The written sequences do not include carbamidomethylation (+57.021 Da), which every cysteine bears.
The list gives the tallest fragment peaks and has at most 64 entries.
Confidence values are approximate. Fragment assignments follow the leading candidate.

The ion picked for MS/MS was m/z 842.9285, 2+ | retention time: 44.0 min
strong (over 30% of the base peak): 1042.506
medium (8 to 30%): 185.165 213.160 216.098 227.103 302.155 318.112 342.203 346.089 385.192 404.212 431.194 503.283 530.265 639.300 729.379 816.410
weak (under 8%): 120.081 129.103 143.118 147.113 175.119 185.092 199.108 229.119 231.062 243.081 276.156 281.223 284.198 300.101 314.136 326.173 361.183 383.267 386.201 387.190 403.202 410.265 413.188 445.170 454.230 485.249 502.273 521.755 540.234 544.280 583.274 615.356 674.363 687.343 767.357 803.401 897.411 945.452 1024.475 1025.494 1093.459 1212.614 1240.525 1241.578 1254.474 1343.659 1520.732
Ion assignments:
- y_9, 1042.506
- a_2, 185.165
- b_2, 213.160
- y_6, 729.379
- y_7, 816.410
- b_3, 342.203
- b_5, 530.265
- int(EMGI), 431.194
- int(EMG), 318.112
- y_4, 503.283
- int(PE), 227.103
- int(MGI), 302.155
- int(PESPEV), 639.300
- y_3, 404.212
- int(PES), 314.136
- int(PESPE), 540.234
- a_5, 502.273
- y_11, 1212.614
- y_3-NH3, 387.190
- y_3-H2O, 386.201
- int(PEV), 326.173
- y_1, 147.113
- int(PEVQ), 454.230
- y_1-H2O, 129.103
- int(EMG-H2O), 300.101
- y_12, 1343.659
- int(VE), 229.119
- int(SP), 185.092
- y_9++, 521.755
- y_2, 276.156
- y_8, 945.452
- int(PEVQE), 583.274
- b_14-H2O, 1520.732
- int(PE-CO), 199.108
Call: LVEMGIPESPEVQEK (confidence 0.99)
Modified residues: none | Formula: C73H121N17O26S | Calculated mass: 1683.8389 Da | Intensity explained: 69% | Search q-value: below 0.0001 | Measured neutral mass: 1683.842 Da | Order not fixed by the main ion series: L1-V2, P10-E11

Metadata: The runs appear to be proteomic (1 µg total) injections of what may be sand samples, possibly extracted with acetic acid. They fall into two groups (e1 and e2) with three runs each. Proteolysis was carried out with trypsin. Fragmentation was done with HCD.